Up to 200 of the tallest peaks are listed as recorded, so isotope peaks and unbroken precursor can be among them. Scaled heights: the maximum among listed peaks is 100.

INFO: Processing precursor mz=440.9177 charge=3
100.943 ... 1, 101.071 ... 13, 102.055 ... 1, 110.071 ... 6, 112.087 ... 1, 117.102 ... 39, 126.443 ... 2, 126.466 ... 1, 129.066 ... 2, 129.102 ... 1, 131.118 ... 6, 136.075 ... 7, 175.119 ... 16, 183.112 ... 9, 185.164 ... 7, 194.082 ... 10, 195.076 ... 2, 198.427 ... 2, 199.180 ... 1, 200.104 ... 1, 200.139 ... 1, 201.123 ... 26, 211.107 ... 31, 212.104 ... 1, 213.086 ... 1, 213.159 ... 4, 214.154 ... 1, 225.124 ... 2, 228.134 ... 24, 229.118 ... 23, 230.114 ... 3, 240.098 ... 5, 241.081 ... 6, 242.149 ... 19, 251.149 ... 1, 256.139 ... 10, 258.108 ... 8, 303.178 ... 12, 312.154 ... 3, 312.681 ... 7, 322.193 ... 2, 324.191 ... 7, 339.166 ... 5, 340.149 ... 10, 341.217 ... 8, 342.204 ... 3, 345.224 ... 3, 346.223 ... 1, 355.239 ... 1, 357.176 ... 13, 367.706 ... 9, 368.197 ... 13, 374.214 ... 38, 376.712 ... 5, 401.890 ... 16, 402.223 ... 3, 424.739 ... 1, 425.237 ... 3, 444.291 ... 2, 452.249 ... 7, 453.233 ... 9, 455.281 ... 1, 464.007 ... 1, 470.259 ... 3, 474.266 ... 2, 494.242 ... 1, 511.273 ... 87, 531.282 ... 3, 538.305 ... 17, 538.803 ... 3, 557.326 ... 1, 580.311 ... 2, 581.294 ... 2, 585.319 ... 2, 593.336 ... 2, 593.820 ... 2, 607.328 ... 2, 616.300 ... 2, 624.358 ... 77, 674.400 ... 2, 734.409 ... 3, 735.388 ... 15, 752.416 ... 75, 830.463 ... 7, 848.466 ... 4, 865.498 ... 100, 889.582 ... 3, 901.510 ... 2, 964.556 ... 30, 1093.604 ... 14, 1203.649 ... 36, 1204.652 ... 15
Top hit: VQEVLQLHAQR
Match confidence: 0.99
Mods: none
Calculated mass: 1319.7310 Da
Share of listed intensity explained: 81%
Cleavages seen: 9 of 10
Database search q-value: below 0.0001
Neutral mass: 1319.731 Da
Order not shown by the fragments: V1-Q2
Peak annotations:
| m/z | ion |
|---|---|
| 865.498 | y7+ |
| 511.273 | y4+ |
| 624.358 | y5+ |
| 752.416 | y6+ |
| 374.214 | y3+ |
| 1203.649 | y10-H2O+ |
| 211.107 | b2-NH3+ |
| 964.556 | y8+ |
| 201.123 | internal EV-CO |
| 228.134 | b2+ |
| 229.118 | internal EV |
| 242.149 | internal LQ |
| 538.305 | y9-H2O++ |
| 175.119 | y1+ |
| 1204.652 | y10-H2O+ isotope |
| 735.388 | y6-NH3+ |
| 1093.604 | y9+ |
| 101.071 | Imm-Q |
| 357.176 | b3+ |
| 368.197 | y6-NH3++ |
| 303.178 | y2+ |
| 340.149 | b3-NH3+ |
| 256.139 | y4++ |
| 258.108 | internal QE |
| 341.217 | internal VLQ |
| 312.681 | y5++ |
| 324.191 | internal EVL-H2O |
| 185.164 | internal VL-CO |
| 110.071 | Imm-H |
| 339.166 | b3-H2O+ |
| 240.098 | internal QE-H2O |
| 376.712 | y6++ |
| 213.159 | internal VL |
| 848.466 | y7-NH3+ |
| 342.204 | internal EVL |
| 470.259 | internal QEVL |
| 230.114 | internal QE-CO |
| 538.803 | y9-H2O++ isotope |
| 474.266 | b8++ |
| 607.328 | y5-NH3+ |
| 322.193 | y8+++ |
| 494.242 | y4-NH3+ |
| 200.104 | internal AQ |
| 424.739 | y7-NH3++ |
| 200.139 | a2+ |
| 251.149 | internal LH |
| 102.055 | Imm-E |
| 214.154 | internal LQ-CO |
| 112.087 | Imm-R-NH3 |

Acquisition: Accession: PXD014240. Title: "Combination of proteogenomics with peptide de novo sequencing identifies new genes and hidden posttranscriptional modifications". Sample species: Sordaria macrospora. Experimental condition: strain: R19027 (wild type); genotype: wild type; genome: PRJNA391581; material: mycelium; time: 7 days; medium: BMM liquid medium; method: trypsin digestion, pH 8. The protein sample was treated with trypsin for digestion.